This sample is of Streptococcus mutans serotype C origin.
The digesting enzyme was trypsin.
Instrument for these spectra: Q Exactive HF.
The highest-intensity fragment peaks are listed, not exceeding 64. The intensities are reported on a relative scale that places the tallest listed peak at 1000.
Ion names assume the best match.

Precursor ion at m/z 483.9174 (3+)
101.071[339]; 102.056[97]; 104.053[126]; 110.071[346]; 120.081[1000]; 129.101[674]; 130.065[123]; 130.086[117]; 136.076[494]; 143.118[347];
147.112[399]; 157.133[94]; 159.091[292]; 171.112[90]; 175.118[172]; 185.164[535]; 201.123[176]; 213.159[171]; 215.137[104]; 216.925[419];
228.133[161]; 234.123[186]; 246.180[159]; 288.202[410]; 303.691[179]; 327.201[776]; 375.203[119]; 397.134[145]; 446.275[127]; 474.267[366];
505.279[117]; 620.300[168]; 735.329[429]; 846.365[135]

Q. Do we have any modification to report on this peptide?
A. None.

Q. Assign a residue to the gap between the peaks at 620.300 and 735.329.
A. Taking the difference yields 115.029, in agreement with aspartate (D), residue mass 115.027.

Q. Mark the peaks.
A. {"147.112": "y1", "246.180": "y2", "505.279": "y4", "620.300": "y5", "735.329": "y6", "213.159": "b2", "327.201": "b3", "474.267": "b4", "129.101": "y1-H2O", "130.086": "y1-NH3", "846.365": "y7-NH3", "185.164": "a2", "446.275": "a4", "228.133": "int IN", "375.203": "int INF", "101.071": "imm(Q)", "104.053": "imm(M)", "120.081": "imm(F)"}

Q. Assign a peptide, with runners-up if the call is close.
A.
1) VINFLQDDMQVK (almost certain, 99%)